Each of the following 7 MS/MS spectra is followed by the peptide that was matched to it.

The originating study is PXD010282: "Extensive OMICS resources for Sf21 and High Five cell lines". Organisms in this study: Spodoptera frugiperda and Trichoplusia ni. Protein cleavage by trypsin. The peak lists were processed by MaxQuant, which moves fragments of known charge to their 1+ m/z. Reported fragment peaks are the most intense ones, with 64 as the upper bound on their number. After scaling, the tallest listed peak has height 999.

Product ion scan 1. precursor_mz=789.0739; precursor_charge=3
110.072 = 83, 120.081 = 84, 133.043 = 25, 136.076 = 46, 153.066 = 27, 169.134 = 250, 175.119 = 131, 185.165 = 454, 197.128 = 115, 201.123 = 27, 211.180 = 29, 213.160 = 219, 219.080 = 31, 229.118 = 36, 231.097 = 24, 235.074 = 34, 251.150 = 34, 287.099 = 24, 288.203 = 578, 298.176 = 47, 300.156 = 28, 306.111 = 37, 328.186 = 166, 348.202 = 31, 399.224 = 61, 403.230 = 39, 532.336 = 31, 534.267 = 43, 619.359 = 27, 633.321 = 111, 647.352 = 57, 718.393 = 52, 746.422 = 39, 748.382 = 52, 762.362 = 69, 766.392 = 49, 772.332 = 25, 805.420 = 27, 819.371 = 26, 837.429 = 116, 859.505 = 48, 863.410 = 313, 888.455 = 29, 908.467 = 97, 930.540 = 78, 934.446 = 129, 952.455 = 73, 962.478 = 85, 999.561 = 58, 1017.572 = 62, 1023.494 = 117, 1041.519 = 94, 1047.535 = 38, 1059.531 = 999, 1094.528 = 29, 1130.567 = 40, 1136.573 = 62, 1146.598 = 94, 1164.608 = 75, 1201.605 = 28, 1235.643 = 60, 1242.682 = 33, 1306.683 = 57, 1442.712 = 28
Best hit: VLDAPIHLASM(ox)AAPVTETEDLR - 0.99
Modified residues: oxidation on M11
Chemical formula: C102H169N27O35S
Cleavages seen: 17 of 21
Order taken from the database: V1-L2, P5-H7, T18-E19
Peaks accounted for:
110.072 = 83 imm(H), 120.081 = 84 unknown, 133.043 = 25 unknown, 136.076 = 46 unknown, 153.066 = 27 unknown, 169.134 = 250 int PV-CO, 175.119 = 131 y1+, 185.165 = 454 a2+, 197.128 = 115 int PV, 201.123 = 27 int VT, 211.180 = 29 unknown, 213.160 = 219 b2+, 219.080 = 31 int M(ox)A, 229.118 = 36 int LD, 231.097 = 24 int TE, 235.074 = 34 int SM(ox), 251.150 = 34 int IH, 287.099 = 24 unknown, 288.203 = 578 y2+, 298.176 = 47 int PVT, 300.156 = 28 int LDA, 306.111 = 37 int ASM(ox), 328.186 = 166 b3+, 348.202 = 31 int PIH, 399.224 = 61 b4+, 403.230 = 39 y3+, 532.336 = 31 unknown, 534.267 = 43 unknown, 619.359 = 27 int PIHLAS, 633.321 = 111 y5+, 647.352 = 57 unknown, 718.393 = 52 unknown, 746.422 = 39 b7+, 748.382 = 52 unknown, 762.362 = 69 y6+, 766.392 = 49 unknown, 772.332 = 25 unknown, 805.420 = 27 unknown, 819.371 = 26 unknown, 837.429 = 116 unknown, 859.505 = 48 b8+, 863.410 = 313 y7+, 888.455 = 29 unknown, 908.467 = 97 b18-H2O++, 930.540 = 78 b9+, 934.446 = 129 unknown, 952.455 = 73 unknown, 962.478 = 85 y8+, 999.561 = 58 b10-H2O+, 1017.572 = 62 b10+, 1023.494 = 117 unknown, 1041.519 = 94 y9-H2O+, 1047.535 = 38 unknown, 1059.531 = 999 y9+, 1094.528 = 29 unknown, 1130.567 = 40 y10+, 1136.573 = 62 unknown, 1146.598 = 94 b11-H2O+, 1164.608 = 75 b11+, 1201.605 = 28 y11+, 1235.643 = 60 b12+, 1242.682 = 33 b13-CH4SO+, 1306.683 = 57 b13+, 1442.712 = 28 y14-CH4SO+

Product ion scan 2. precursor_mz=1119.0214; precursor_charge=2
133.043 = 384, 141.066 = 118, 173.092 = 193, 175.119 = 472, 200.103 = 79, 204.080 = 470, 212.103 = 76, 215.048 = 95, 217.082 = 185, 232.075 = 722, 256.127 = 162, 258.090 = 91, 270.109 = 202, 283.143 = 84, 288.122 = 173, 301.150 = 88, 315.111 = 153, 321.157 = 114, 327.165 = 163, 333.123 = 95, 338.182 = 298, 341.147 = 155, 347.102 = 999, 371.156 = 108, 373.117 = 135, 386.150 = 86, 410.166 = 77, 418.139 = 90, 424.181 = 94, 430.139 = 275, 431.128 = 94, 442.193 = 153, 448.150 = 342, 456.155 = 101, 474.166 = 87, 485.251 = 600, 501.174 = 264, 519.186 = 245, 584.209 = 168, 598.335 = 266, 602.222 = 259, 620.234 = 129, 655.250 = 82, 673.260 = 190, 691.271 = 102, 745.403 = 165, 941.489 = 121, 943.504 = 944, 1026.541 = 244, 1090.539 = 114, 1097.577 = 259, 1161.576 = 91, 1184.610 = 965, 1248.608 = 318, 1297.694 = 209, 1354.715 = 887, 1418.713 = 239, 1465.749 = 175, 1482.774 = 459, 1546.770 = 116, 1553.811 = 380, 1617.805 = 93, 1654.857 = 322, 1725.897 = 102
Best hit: C(cam)ADTATAQGISAM(ox)PTFIFYR - 0.99
Modified residues: carbamidomethylation on C1 and oxidation on M13
Chemical formula: C98H149N25O31S2
Cleavages seen: 16 of 19
Species: Spodoptera frugiperda
Order taken from the database: C1-A2, G9-I10, P14-T15
Peaks accounted for:
133.043 = 384 a1+, 141.066 = 118 unknown, 173.092 = 193 int TA, 175.119 = 472 y1+, 200.103 = 79 int AQ, 204.080 = 470 a2+, 212.103 = 76 unknown, 215.048 = 95 unknown, 217.082 = 185 int DT, 232.075 = 722 b2+, 256.127 = 162 unknown, 258.090 = 91 unknown, 270.109 = 202 int ADT-H2O, 283.143 = 84 int TAQ-H2O, 288.122 = 173 int ADT, 301.150 = 88 int TAQ, 315.111 = 153 unknown, 321.157 = 114 y2-NH3+, 327.165 = 163 unknown, 333.123 = 95 unknown, 338.182 = 298 y2+, 341.147 = 155 unknown, 347.102 = 999 b3+, 371.156 = 108 unknown, 373.117 = 135 unknown, 386.150 = 86 unknown, 410.166 = 77 unknown, 418.139 = 90 unknown, 424.181 = 94 unknown, 430.139 = 275 b4-H2O+, 431.128 = 94 unknown, 442.193 = 153 unknown, 448.150 = 342 b4+, 456.155 = 101 unknown, 474.166 = 87 unknown, 485.251 = 600 y3+, 501.174 = 264 b5-H2O+, 519.186 = 245 b5+, 584.209 = 168 unknown, 598.335 = 266 y4+, 602.222 = 259 b6-H2O+, 620.234 = 129 b6+, 655.250 = 82 unknown, 673.260 = 190 b7-H2O+, 691.271 = 102 b7+, 745.403 = 165 y5+, 941.489 = 121 unknown, 943.504 = 944 y7+, 1026.541 = 244 y8-CH4SO+, 1090.539 = 114 y8+, 1097.577 = 259 y9-CH4SO+, 1161.576 = 91 y9+, 1184.610 = 965 y10-CH4SO+, 1248.608 = 318 y10+, 1297.694 = 209 y11-CH4SO+, 1354.715 = 887 y12-CH4SO+, 1418.713 = 239 y12+, 1465.749 = 175 unknown, 1482.774 = 459 y13-CH4SO+, 1546.770 = 116 y13+, 1553.811 = 380 y14-CH4SO+, 1617.805 = 93 y14+, 1654.857 = 322 y15-CH4SO+, 1725.897 = 102 y16-CH4SO+

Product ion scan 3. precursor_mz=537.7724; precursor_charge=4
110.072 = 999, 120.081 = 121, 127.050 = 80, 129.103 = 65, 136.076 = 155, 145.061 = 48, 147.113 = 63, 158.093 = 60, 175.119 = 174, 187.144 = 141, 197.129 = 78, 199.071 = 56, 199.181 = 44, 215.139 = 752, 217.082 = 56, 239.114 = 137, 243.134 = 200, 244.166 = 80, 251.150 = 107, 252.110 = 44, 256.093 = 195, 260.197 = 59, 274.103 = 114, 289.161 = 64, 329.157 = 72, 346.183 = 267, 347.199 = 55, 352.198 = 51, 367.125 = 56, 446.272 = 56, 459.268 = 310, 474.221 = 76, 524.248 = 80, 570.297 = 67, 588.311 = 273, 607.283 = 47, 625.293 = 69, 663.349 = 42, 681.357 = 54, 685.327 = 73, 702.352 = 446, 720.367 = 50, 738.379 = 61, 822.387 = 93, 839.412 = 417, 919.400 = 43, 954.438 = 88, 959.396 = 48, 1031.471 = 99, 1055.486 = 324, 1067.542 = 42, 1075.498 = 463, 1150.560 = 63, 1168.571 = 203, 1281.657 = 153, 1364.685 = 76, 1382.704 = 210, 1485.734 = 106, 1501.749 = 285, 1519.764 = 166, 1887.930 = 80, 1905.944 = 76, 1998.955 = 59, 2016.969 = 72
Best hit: LEGSELHTLITDHNELGGGR - 0.99
Modified residues: none
Chemical formula: C90H146N28O33
Cleavages seen: 14 of 19
Species: Spodoptera frugiperda
Order taken from the database: L1-E2, G3-L6
Peaks accounted for:
110.072 = 999 imm(H), 120.081 = 121 unknown, 127.050 = 80 int GS-H2O, 129.103 = 65 unknown, 136.076 = 155 unknown, 145.061 = 48 int GS, 147.113 = 63 unknown, 158.093 = 60 y1-NH3+, 175.119 = 174 y1+, 187.144 = 141 unknown, 197.129 = 78 unknown, 199.071 = 56 int SE-H2O, 199.181 = 44 unknown, 215.139 = 752 a2+, 217.082 = 56 int SE, 239.114 = 137 int HT, 243.134 = 200 b2+, 244.166 = 80 unknown, 251.150 = 107 int LH, 252.110 = 44 int HN, 256.093 = 195 int EGS-H2O, 260.197 = 59 unknown, 274.103 = 114 int EGS, 289.161 = 64 y3+, 329.157 = 72 y4-NH3+, 346.183 = 267 y4+, 347.199 = 55 unknown, 352.198 = 51 int LHT, 367.125 = 56 unknown, 446.272 = 56 unknown, 459.268 = 310 y5+, 474.221 = 76 unknown, 524.248 = 80 unknown, 570.297 = 67 y6-H2O+, 588.311 = 273 y6+, 607.283 = 47 unknown, 625.293 = 69 unknown, 663.349 = 42 unknown, 681.357 = 54 unknown, 685.327 = 73 y7-NH3+, 702.352 = 446 y7+, 720.367 = 50 unknown, 738.379 = 61 unknown, 822.387 = 93 y8-NH3+, 839.412 = 417 y8+, 919.400 = 43 unknown, 954.438 = 88 y9+, 959.396 = 48 unknown, 1031.471 = 99 unknown, 1055.486 = 324 y10+, 1067.542 = 42 unknown, 1075.498 = 463 unknown, 1150.560 = 63 y11-H2O+, 1168.571 = 203 y11+, 1281.657 = 153 y12+, 1364.685 = 76 y13-H2O+, 1382.704 = 210 y13+, 1485.734 = 106 unknown, 1501.749 = 285 y14-H2O+, 1519.764 = 166 y14+, 1887.930 = 80 y18-H2O+, 1905.944 = 76 y18+, 1998.955 = 59 unknown, 2016.969 = 72 y19-H2O+

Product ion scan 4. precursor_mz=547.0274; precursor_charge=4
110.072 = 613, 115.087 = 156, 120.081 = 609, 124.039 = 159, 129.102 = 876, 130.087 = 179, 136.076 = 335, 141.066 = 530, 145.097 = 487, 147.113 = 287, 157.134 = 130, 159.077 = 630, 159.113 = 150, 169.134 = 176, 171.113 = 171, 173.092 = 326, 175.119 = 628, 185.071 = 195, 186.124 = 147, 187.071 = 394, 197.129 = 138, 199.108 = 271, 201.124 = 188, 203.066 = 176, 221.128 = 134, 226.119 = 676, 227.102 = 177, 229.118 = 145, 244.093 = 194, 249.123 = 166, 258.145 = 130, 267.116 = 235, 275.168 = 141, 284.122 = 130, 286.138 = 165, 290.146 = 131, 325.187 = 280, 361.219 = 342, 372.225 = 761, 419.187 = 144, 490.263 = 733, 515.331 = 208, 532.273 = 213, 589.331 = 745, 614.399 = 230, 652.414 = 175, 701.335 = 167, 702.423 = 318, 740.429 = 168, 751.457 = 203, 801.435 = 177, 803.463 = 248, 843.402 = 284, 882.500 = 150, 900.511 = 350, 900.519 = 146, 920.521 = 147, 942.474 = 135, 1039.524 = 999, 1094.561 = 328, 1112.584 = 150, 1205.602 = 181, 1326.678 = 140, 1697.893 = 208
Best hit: GEDSVPETVHHVVVNVDPQK - 0.90
Modified residues: none
Chemical formula: C94H149N27O33
Cleavages seen: 5 of 19
Order taken from the database: G1-E2, D3-V5, P6-D17
Peaks accounted for:
110.072 = 613 imm(H), 115.087 = 156 unknown, 120.081 = 609 unknown, 124.039 = 159 unknown, 129.102 = 876 y1-H2O+, 130.087 = 179 y1-NH3+, 136.076 = 335 unknown, 141.066 = 530 unknown, 145.097 = 487 unknown, 147.113 = 287 y1+, 157.134 = 130 unknown, 159.077 = 630 a2+, 159.113 = 150 unknown, 169.134 = 176 unknown, 171.113 = 171 unknown, 173.092 = 326 unknown, 175.119 = 628 unknown, 185.071 = 195 unknown, 186.124 = 147 unknown, 187.071 = 394 b2+, 197.129 = 138 unknown, 199.108 = 271 unknown, 201.124 = 188 unknown, 203.066 = 176 unknown, 221.128 = 134 unknown, 226.119 = 676 unknown, 227.102 = 177 unknown, 229.118 = 145 unknown, 244.093 = 194 unknown, 249.123 = 166 unknown, 258.145 = 130 y2-NH3+, 267.116 = 235 unknown, 275.168 = 141 y2+, 284.122 = 130 unknown, 286.138 = 165 unknown, 290.146 = 131 unknown, 325.187 = 280 unknown, 361.219 = 342 unknown, 372.225 = 761 y3+, 419.187 = 144 unknown, 490.263 = 733 unknown, 515.331 = 208 unknown, 532.273 = 213 unknown, 589.331 = 745 unknown, 614.399 = 230 unknown, 652.414 = 175 unknown, 701.335 = 167 unknown, 702.423 = 318 unknown, 740.429 = 168 unknown, 751.457 = 203 unknown, 801.435 = 177 unknown, 803.463 = 248 unknown, 843.402 = 284 unknown, 882.500 = 150 unknown, 900.511 = 350 unknown, 900.519 = 146 unknown, 920.521 = 147 unknown, 942.474 = 135 unknown, 1039.524 = 999 unknown, 1094.561 = 328 unknown, 1112.584 = 150 unknown, 1205.602 = 181 unknown, 1326.678 = 140 unknown, 1697.893 = 208 y15+

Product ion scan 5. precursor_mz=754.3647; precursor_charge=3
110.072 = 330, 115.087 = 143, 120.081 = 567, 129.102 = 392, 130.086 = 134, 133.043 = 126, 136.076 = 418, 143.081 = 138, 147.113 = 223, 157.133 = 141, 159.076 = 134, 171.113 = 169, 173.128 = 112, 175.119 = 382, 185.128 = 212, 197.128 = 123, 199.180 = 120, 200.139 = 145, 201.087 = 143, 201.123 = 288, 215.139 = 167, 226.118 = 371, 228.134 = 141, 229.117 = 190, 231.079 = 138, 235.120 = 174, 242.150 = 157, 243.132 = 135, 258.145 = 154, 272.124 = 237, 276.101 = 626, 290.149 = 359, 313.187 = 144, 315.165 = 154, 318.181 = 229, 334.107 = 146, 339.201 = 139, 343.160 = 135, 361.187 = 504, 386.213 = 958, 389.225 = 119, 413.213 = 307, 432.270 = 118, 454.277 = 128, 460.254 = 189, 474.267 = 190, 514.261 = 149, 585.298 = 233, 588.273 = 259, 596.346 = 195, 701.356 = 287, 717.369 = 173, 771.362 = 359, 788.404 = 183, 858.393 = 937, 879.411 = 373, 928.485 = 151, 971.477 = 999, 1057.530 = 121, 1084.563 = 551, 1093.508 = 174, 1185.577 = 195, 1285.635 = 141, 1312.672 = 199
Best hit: SGMLAAEAAM(ox)DLIISGEATHEK - 0.90
Modified residues: oxidation on M10
Chemical formula: C94H157N25O35S2
Cleavages seen: 10 of 21
Order taken from the database: S1-M3, L4-M10, D11-L12, G16-E17, H20-E21
Peaks accounted for:
110.072 = 330 imm(H), 115.087 = 143 unknown, 120.081 = 567 unknown, 129.102 = 392 y1-H2O+, 130.086 = 134 y1-NH3+, 133.043 = 126 unknown, 136.076 = 418 unknown, 143.081 = 138 unknown, 147.113 = 223 y1+, 157.133 = 141 unknown, 159.076 = 134 unknown, 171.113 = 169 unknown, 173.128 = 112 unknown, 175.119 = 382 unknown, 185.128 = 212 unknown, 197.128 = 123 unknown, 199.180 = 120 unknown, 200.139 = 145 unknown, 201.087 = 143 unknown, 201.123 = 288 unknown, 215.139 = 167 unknown, 226.118 = 371 unknown, 228.134 = 141 unknown, 229.117 = 190 unknown, 231.079 = 138 unknown, 235.120 = 174 unknown, 242.150 = 157 unknown, 243.132 = 135 unknown, 258.145 = 154 y2-H2O+, 272.124 = 237 int AAE, 276.101 = 626 b3+, 290.149 = 359 unknown, 313.187 = 144 unknown, 315.165 = 154 unknown, 318.181 = 229 unknown, 334.107 = 146 int AM(ox)D, 339.201 = 139 unknown, 343.160 = 135 int AAEA, 361.187 = 504 unknown, 386.213 = 958 unknown, 389.225 = 119 unknown, 413.213 = 307 y3+, 432.270 = 118 unknown, 454.277 = 128 unknown, 460.254 = 189 unknown, 474.267 = 190 unknown, 514.261 = 149 y4+, 585.298 = 233 y5+, 588.273 = 259 unknown, 596.346 = 195 unknown, 701.356 = 287 unknown, 717.369 = 173 unknown, 771.362 = 359 y7+, 788.404 = 183 unknown, 858.393 = 937 y8+, 879.411 = 373 unknown, 928.485 = 151 unknown, 971.477 = 999 y9+, 1057.530 = 121 unknown, 1084.563 = 551 y10+, 1093.508 = 174 unknown, 1185.577 = 195 unknown, 1285.635 = 141 unknown, 1312.672 = 199 y12+

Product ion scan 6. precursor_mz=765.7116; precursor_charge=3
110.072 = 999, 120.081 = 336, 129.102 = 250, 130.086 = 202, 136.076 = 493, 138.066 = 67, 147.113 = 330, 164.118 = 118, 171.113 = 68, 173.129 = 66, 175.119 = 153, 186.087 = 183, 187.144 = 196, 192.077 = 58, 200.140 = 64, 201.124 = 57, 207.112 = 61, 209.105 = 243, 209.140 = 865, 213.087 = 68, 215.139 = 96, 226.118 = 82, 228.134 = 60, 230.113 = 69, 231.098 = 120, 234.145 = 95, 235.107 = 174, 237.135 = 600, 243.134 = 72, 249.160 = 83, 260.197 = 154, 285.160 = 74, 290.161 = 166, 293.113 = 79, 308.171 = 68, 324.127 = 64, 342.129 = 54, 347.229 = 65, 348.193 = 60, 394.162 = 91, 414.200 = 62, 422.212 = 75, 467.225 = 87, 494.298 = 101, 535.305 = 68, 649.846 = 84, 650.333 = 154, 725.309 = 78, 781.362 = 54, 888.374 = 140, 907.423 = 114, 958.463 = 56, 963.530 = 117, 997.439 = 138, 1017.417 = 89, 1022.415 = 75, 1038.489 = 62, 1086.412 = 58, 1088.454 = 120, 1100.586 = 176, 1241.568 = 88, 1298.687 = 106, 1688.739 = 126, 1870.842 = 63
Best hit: HVANIDMTDPTHNNAGISFIK - 0.99
Modified residues: none
Chemical formula: C99H155N29O32S
Cleavages seen: 12 of 20
Order taken from the database: H1-V2, I5-D6, T8-D9, P10-T11, N13-G16, S18-F19
Peaks accounted for:
110.072 = 999 imm(H), 120.081 = 336 imm(F), 129.102 = 250 y1-H2O+, 130.086 = 202 y1-NH3+, 136.076 = 493 unknown, 138.066 = 67 unknown, 147.113 = 330 y1+, 164.118 = 118 unknown, 171.113 = 68 int VA, 173.129 = 66 int IS-CO, 175.119 = 153 unknown, 186.087 = 183 int AN, 187.144 = 196 unknown, 192.077 = 58 unknown, 200.140 = 64 int NI-CO, 201.124 = 57 int IS, 207.112 = 61 int SF-CO, 209.105 = 243 unknown, 209.140 = 865 a2+, 213.087 = 68 int DP, 215.139 = 96 unknown, 226.118 = 82 unknown, 228.134 = 60 int NI, 230.113 = 69 unknown, 231.098 = 120 unknown, 234.145 = 95 unknown, 235.107 = 174 int SF, 237.135 = 600 b2+, 243.134 = 72 unknown, 249.160 = 83 unknown, 260.197 = 154 y2+, 285.160 = 74 unknown, 290.161 = 166 b3-H2O+, 293.113 = 79 unknown, 308.171 = 68 b3+, 324.127 = 64 unknown, 342.129 = 54 unknown, 347.229 = 65 unknown, 348.193 = 60 int ISF, 394.162 = 91 unknown, 414.200 = 62 int ANID, 422.212 = 75 b4+, 467.225 = 87 unknown, 494.298 = 101 y4+, 535.305 = 68 unknown, 649.846 = 84 y12++, 650.333 = 154 b6+, 725.309 = 78 unknown, 781.362 = 54 b7+, 888.374 = 140 unknown, 907.423 = 114 unknown, 958.463 = 56 unknown, 963.530 = 117 y9+, 997.439 = 138 b9+, 1017.417 = 89 unknown, 1022.415 = 75 unknown, 1038.489 = 62 unknown, 1086.412 = 58 unknown, 1088.454 = 120 unknown, 1100.586 = 176 y10+, 1241.568 = 88 unknown, 1298.687 = 106 y12+, 1688.739 = 126 b16+, 1870.842 = 63 b18-H2O+

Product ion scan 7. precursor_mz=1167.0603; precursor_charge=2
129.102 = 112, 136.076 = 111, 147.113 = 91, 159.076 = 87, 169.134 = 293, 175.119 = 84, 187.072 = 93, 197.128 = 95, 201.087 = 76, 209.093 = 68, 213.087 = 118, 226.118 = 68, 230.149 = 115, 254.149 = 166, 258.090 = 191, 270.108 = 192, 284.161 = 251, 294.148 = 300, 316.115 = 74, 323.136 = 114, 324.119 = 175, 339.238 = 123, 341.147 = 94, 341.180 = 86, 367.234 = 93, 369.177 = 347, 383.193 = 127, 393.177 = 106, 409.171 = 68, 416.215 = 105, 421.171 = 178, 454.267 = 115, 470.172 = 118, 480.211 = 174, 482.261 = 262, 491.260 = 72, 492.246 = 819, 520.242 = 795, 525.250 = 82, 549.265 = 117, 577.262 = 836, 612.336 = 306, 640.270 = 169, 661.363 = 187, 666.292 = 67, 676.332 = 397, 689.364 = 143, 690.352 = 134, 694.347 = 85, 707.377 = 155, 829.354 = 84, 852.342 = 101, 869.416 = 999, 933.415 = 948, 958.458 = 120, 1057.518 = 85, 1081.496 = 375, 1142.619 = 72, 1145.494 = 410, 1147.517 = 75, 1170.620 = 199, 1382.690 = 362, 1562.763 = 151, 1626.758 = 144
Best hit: QPDPVGLPGDVIPDPC(cam)PVADM(ox)K - 0.90
Modified residues: carbamidomethylation on C16 and oxidation on M21
Chemical formula: C101H161N25O34S2
Cleavages seen: 10 of 21
Order taken from the database: Q1-P2, P4-L7, P8-I12, P13-D14, P15-C16, P17-V18
Peaks accounted for:
129.102 = 112 y1-H2O+, 136.076 = 111 unknown, 147.113 = 91 y1+, 159.076 = 87 int AD-CO, 169.134 = 293 int PV-CO, 175.119 = 84 unknown, 187.072 = 93 int AD, 197.128 = 95 int PV, 201.087 = 76 unknown, 209.093 = 68 b2-NH3+, 213.087 = 118 int PD, 226.118 = 68 b2+, 230.149 = 115 y2-CH4SO+, 254.149 = 166 int PVG, 258.090 = 191 int PC(cam), 270.108 = 192 int PGD, 284.161 = 251 unknown, 294.148 = 300 y2+, 316.115 = 74 unknown, 323.136 = 114 b3-H2O+, 324.119 = 175 b3-NH3+, 339.238 = 123 unknown, 341.147 = 94 b3+, 341.180 = 86 unknown, 367.234 = 93 int PVGL, 369.177 = 347 int DPVG, 383.193 = 127 int LPGD, 393.177 = 106 unknown, 409.171 = 68 y3+, 416.215 = 105 y4-CH4SO+, 421.171 = 178 b4-NH3+, 454.267 = 115 unknown, 470.172 = 118 int PDPC(cam), 480.211 = 174 y4+, 482.261 = 262 int PGDVI, 491.260 = 72 unknown, 492.246 = 819 unknown, 520.242 = 795 b5-NH3+, 525.250 = 82 int PC(cam)PVA, 549.265 = 117 unknown, 577.262 = 836 b6-NH3+, 612.336 = 306 y6-CH4SO+, 640.270 = 169 unknown, 661.363 = 187 unknown, 666.292 = 67 int PDPC(cam)PV, 676.332 = 397 y6+, 689.364 = 143 b7-H2O+, 690.352 = 134 unknown, 694.347 = 85 unknown, 707.377 = 155 b7+, 829.354 = 84 unknown, 852.342 = 101 unknown, 869.416 = 999 y8-CH4SO+, 933.415 = 948 y8+, 958.458 = 120 b10-H2O+, 1057.518 = 85 unknown, 1081.496 = 375 y10-CH4SO+, 1142.619 = 72 unknown, 1145.494 = 410 y10+, 1147.517 = 75 unknown, 1170.620 = 199 b12-H2O+, 1382.690 = 362 b14-H2O+, 1562.763 = 151 unknown, 1626.758 = 144 y15+